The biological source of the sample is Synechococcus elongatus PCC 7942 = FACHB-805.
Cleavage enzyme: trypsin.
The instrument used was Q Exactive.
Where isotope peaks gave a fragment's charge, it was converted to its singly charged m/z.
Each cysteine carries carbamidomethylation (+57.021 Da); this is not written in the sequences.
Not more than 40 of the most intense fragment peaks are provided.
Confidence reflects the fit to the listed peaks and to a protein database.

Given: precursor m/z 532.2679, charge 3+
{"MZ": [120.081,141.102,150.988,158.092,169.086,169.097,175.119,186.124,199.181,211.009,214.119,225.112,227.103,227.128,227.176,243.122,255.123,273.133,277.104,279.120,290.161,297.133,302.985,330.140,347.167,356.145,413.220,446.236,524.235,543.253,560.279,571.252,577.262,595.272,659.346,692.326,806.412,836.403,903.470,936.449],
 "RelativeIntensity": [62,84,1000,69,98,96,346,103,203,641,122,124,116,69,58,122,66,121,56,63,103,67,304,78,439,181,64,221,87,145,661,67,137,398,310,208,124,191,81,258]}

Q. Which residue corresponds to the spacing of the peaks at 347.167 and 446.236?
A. Spacing 99.069 -> valine (V), residue mass 99.068.

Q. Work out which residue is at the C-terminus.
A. It is arginine (R).

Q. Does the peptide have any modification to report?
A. No, none to report.

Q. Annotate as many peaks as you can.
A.
| m/z | ion |
|---|---|
| 175.12 | y1 +R |
| 347.17 | y3 +GD |
| 446.24 | y4 +V |
| 560.28 | y5 +N |
| 659.35 | y6 +V |
| 806.41 | y7 +F |
| 903.47 | y8 +P |
| 169.10 | b2 +AP |
| 595.27 | b6 |
| 692.33 | b7 +P |
| 936.45 | b9 +PF |
| 158.09 | y1-NH3 |
| 330.14 | y3-NH3 |
| 543.25 | y5-NH3 |
| 577.26 | b6-H2O |
| 141.10 | a2 |
| 186.12 | VN-CO internal |
| 214.12 | VN internal |
| 227.10 | PE internal |
| 356.15 | PEE internal |
| 524.24 | PAPEE internal |
| 120.08 | immonium F |

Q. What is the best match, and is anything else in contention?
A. APAPEEPPFVNVGDR - confident, 99%

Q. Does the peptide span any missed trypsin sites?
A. It has none.

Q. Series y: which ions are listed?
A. y1, y3, y4, y5, y6, y7 and y8.

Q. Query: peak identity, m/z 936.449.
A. The signal at m/z 936.449 corresponds to b9, namely the first 9 residues (APAPEEPPF), charge 1+.

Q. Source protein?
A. Biotin carboxyl carrier protein of acetyl-CoA carboxylase (accB, Q54761), residues 94 to 108.